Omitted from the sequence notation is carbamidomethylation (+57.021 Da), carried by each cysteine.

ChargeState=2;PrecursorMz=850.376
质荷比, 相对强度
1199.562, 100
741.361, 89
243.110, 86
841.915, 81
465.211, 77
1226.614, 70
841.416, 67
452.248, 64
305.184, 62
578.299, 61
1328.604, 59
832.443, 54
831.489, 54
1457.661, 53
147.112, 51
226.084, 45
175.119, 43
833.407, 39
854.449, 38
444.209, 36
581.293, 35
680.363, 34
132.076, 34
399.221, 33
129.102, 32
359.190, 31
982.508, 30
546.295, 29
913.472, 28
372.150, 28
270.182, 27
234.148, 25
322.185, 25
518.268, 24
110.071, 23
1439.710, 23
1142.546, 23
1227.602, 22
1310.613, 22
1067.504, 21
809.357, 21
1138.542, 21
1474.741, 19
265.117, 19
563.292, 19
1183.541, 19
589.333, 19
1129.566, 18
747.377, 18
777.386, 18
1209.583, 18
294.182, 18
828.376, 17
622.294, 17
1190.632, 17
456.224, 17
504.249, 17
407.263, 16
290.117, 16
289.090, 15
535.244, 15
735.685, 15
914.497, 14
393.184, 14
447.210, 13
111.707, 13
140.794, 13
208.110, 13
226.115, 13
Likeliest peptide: NQEEGCQIYLCGTK, probability 0.99
Modified residues: only the fixed ones
Formula: C69H110N20O26S2
Calculated monoisotopic mass: 1698.7342 Da
Matched intensity: 38%
Bonds covered: 11 of 13
Protein match: Ras-related protein Rab-24 (RAB24, F6Q1G9)
Position in protein: 108-121
Protein's organism: Bos taurus
Order not shown by the fragments: N1-Q2, G12-T13
Labelled peaks: y10 = 1199.56, y6 = 741.36, b2 = 243.11, y4 = 465.21, y3 = 305.18, y5 = 578.30, y11 = 1328.60, y12 = 1457.66, y1 = 147.11, b2-NH3 = 226.08, y7 = 854.45, y1-H2O = 129.10, y8 = 982.51, b3 = 372.15, y9 = 1142.55, y4-H2O = 447.21
Another precursor seems to contribute: TCTTVAFTQVNSEDK (2+), giving y9 = 1067.50, y10 = 1138.54, b12 = 1310.61, y13 = 1439.71

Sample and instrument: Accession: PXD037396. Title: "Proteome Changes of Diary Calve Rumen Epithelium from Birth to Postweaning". The biological material was derived from Bos taurus. Recorded for this sample: strain: Holstein; material: rumen epithelium. Digestion protease: trypsin. Measured on Q Exactive HF (HCD).